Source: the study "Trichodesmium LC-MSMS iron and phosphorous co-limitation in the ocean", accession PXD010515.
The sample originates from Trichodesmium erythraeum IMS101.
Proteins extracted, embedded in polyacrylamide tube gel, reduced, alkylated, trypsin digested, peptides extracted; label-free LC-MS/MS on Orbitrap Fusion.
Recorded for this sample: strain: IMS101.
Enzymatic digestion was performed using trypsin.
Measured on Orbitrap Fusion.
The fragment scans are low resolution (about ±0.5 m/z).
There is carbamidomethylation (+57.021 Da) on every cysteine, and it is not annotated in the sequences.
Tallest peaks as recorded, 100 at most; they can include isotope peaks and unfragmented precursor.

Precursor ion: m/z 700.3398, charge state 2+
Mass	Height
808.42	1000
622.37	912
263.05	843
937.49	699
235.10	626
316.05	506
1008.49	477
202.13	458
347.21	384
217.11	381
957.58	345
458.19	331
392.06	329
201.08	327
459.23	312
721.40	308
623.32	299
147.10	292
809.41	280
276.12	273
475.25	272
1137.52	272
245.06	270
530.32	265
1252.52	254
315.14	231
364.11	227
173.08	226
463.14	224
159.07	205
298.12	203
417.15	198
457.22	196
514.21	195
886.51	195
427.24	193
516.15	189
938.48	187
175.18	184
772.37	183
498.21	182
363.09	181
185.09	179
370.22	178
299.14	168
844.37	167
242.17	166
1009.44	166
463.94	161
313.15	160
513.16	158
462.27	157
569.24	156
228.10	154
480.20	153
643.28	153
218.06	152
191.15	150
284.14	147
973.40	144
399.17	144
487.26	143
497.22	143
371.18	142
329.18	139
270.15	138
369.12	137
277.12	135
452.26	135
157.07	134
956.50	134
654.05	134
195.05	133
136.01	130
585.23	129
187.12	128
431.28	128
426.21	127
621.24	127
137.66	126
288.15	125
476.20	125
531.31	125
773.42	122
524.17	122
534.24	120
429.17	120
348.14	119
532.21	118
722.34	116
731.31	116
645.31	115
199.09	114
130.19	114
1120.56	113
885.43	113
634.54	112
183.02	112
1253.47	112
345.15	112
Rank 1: FDEAESVFQSLK [99%]
Elemental formula: C63H94N14O22
Matched intensity: 43%
Backbone bonds with an ion: 10 of 11
From protein: Tetratricopeptide TPR_2 (Tery_0626, Q118K6)
Location: 272-283
Organism: Trichodesmium erythraeum
Precursor neutral mass: 1398.665 Da
Assignments:
mz,ion
147.10,y1
235.10,a2
242.17,y2-H2O
245.06,b2-H2O
263.05,b2
329.18,y3-H2O
347.21,y3
364.11,a3
392.06,b3
457.22,y4-H2O
458.19,y4-NH3
463.14,b4
475.25,y4
569.24,y10++
622.37,y5
623.32,y5 13C
721.40,y6
722.34,y6 13C
808.42,y7
809.41,y7 13C
937.49,y8
938.48,y8 13C
1008.49,y9
1009.44,y9 13C
1120.56,y10-NH3
1137.52,y10
1252.52,y11